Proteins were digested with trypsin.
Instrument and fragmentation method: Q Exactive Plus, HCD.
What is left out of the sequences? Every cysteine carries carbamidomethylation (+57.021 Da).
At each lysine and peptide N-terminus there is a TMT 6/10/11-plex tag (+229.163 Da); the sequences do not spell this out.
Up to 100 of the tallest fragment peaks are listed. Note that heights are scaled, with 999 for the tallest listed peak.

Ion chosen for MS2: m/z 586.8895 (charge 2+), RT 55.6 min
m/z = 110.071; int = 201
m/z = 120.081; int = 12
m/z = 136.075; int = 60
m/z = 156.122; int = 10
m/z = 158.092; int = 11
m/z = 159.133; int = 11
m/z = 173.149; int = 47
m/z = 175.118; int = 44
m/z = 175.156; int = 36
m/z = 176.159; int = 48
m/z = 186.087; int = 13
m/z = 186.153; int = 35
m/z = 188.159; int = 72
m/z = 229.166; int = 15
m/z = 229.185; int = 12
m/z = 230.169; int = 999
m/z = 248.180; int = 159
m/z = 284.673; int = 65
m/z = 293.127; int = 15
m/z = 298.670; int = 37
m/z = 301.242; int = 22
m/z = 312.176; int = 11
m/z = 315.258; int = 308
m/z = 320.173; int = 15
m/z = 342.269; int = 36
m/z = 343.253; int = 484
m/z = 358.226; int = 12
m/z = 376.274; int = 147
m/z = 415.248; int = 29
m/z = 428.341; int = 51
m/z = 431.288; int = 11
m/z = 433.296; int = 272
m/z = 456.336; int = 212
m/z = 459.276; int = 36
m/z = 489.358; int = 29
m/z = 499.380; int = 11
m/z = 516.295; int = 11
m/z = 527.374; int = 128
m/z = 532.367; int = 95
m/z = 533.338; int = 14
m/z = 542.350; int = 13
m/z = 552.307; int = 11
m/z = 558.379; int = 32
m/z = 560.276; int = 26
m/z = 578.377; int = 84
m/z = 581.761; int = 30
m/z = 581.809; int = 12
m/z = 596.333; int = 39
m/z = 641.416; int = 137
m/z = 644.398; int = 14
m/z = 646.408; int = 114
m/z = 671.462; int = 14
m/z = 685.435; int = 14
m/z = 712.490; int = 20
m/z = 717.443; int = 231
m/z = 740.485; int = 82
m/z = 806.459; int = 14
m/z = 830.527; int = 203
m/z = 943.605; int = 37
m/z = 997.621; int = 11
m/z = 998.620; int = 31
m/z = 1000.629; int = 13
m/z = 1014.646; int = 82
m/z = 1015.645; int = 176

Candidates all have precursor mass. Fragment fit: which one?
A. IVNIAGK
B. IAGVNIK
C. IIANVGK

Final answer: C, IIANVGK.

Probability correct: 99%
Interpreted peaks: y1 +K 376.274 | y2 +G 433.296 | y3 +V 532.367 | y4 +N 646.408 | y5 +A 717.443 | y6 +I 830.527 | b1 +I 343.253 | b2 +I 456.336 | b3 +A 527.374 | b4 +N 641.416 | b5 +V 740.485 | a1 315.258 | a2 428.341 | a3 499.380 | a5 712.490 | prec-NH3++ 578.377 | internal-AN-CO 158.092 | internal-AN 186.087 | whole tag 230.169